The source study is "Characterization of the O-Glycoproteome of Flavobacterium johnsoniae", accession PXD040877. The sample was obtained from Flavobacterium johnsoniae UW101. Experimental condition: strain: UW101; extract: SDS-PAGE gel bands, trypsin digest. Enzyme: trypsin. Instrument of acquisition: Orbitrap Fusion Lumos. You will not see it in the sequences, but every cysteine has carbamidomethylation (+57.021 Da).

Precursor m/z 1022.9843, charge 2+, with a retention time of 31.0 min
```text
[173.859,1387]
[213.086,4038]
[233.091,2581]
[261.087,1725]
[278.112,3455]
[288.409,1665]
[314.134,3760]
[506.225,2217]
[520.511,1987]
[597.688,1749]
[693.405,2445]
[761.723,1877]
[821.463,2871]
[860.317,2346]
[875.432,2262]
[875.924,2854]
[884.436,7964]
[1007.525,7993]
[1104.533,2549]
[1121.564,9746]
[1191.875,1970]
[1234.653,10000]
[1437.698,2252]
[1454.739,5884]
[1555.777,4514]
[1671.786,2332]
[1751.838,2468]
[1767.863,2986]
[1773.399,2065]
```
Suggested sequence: YNPDTGYLNGEQYNIRK - very strong, 99%
Modified residues: none | Molecular formula: C90H133N25O30 | Theoretical neutral mass: 2043.9650 Da | Mass error: -5.4 ppm | Bond coverage: 8 of 16 | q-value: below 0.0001 | Protein: SusC-like TonB-dependent receptor (Fjoh_0736, A5FLZ8) | Protein positions: 346-362 | Species: Flavobacterium johnsoniae | Precursor neutral mass: 2043.954 Da
Labelled peaks:
m/z 693.41: y5
m/z 821.46: y6
m/z 1007.53: y8
m/z 1121.56: y9
m/z 1234.65: y10
m/z 1454.74: y12
m/z 1555.78: y13
m/z 1767.86: y15
m/z 884.44: y15^2+
m/z 278.11: b2
m/z 1104.53: y9-NH3
m/z 1437.70: y12-NH3
m/z 875.43: y15-H2O^2+
m/z 875.92: y15-NH3^2+
m/z 261.09: b2-NH3
m/z 213.09: PD internal
m/z 314.13: PDT internal